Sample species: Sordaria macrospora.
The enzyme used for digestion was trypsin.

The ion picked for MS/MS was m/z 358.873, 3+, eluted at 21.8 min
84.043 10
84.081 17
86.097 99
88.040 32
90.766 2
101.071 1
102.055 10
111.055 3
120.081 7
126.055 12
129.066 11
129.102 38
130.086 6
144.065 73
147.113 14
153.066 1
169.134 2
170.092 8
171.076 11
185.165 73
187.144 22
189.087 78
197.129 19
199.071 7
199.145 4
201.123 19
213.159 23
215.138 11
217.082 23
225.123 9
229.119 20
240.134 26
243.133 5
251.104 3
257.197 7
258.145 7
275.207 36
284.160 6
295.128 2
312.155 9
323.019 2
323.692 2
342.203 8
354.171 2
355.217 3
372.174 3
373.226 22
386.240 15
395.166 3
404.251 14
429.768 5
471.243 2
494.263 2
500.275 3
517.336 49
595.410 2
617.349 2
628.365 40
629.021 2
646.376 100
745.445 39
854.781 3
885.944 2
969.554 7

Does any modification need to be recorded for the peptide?
No, there is none to report.

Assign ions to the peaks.
84.043 [E-H2O immonium], 84.081 [K-NH3 immonium], 86.097 [L/I immonium], 88.040 [a1], 102.055 [E immonium], 129.102 [y1-H2O], 130.086 [y1-NH3], 147.113 [y1], 185.165 [int. LV-CO], 187.144 [int. TL-CO], 189.087 [a2], 197.129 [int. TL-H2O], 199.071 [b2-H2O], 201.123 [int. VE-CO], 213.159 [int. LV], 215.138 [int. TL], 217.082 [b2], 225.123 [int. EI-H2O], 229.119 [int. VE], 240.134 [int. EK-H2O], 243.133 [int. EI], 257.197 [y2-H2O], 258.145 [int. EK], 275.207 [y2], 312.155 [b3-H2O], 323.692 [y5²⁺], 342.203 [int. LVE], 372.174 [int. EIE], 373.226 [y6²⁺], 386.240 [y3-H2O], 404.251 [y3], 429.768 [y7²⁺], 471.243 [int. VEIE], 517.336 [y4], 628.365 [y5-H2O], 646.376 [y5], 745.445 [y6]

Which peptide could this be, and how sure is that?
DTLVEIEKK
Assignment confidence: secure, 99%

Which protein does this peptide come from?
leucine--tRNA ligase (SMACR_08166, A0A8S8ZKG9), residues 31 to 39.

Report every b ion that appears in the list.
b2.

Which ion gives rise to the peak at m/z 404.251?
That's y3 at m/z 404.251, in other words the last 3 residues (EKK), charge 1+.

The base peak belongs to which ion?
The peak at m/z 646.376 comes from y5, that is, the last 5 residues (EIEKK), charge 1+.